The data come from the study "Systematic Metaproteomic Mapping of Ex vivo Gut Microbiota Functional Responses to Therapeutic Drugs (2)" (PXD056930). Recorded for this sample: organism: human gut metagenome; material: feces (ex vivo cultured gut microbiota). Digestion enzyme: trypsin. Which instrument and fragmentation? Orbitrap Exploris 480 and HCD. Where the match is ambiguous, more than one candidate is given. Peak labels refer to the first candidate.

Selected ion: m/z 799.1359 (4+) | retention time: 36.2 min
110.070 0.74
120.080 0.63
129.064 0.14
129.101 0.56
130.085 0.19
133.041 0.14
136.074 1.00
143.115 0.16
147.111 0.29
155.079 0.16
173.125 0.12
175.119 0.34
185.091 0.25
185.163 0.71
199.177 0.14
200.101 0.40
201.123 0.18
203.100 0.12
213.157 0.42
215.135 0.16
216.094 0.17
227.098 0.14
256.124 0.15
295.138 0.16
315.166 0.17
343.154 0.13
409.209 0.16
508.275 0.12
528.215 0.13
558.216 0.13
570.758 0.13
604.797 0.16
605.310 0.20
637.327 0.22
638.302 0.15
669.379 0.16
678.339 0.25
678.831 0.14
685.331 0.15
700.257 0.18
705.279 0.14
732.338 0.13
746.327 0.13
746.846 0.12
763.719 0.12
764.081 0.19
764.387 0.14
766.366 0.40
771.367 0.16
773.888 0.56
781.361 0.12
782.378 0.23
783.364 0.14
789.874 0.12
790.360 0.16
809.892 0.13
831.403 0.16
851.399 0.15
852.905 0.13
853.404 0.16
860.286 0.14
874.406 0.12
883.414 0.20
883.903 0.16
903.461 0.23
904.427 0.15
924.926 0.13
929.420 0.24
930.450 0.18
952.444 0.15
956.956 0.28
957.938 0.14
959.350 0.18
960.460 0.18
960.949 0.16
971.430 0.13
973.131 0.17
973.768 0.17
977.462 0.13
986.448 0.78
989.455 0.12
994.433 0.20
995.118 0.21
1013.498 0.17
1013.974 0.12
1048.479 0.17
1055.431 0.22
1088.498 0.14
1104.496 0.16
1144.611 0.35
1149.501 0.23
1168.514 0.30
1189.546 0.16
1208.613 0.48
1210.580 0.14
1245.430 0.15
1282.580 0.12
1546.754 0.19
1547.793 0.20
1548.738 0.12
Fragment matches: imm. H (110.070) | imm. F (120.080) | y1 (175.119) | a2 (185.163) | b2 (213.157) | b10++ (528.215) | y11++ (604.797) | y17+++ (638.302) | y12++ (678.339) | y14-NH3++ (773.888) | y14++ (782.378) | y15-NH3++ (831.403) | b16++ (851.399) | y16-H2O++ (874.406) | y16++ (883.414) | y8 (903.461) | y17++ (956.956) | y27+++ (994.433) | y18++ (1013.498) | b10 (1055.431) | y11-CH4SO (1144.611) | b11 (1168.514) | b22++ (1189.546) | y11 (1208.613) | b24-H2O++ (1282.580) | y14-NH3 (1546.754)
ID: VLAEM(ox)GHGDEIIFSDAHFPAHSM(ox)GPQVIR
Estimated confidence: 90%
Lower-ranked matches: none
PTMs: oxidation on M5 and oxidation on M23 | Error: +0.8 ppm | Intensity explained: 35% | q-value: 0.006 | Precursor neutral mass: 3192.514 Da | Order taken from the database: V1-L2, A3-E10, S14-D15, P19-H21, M23-I28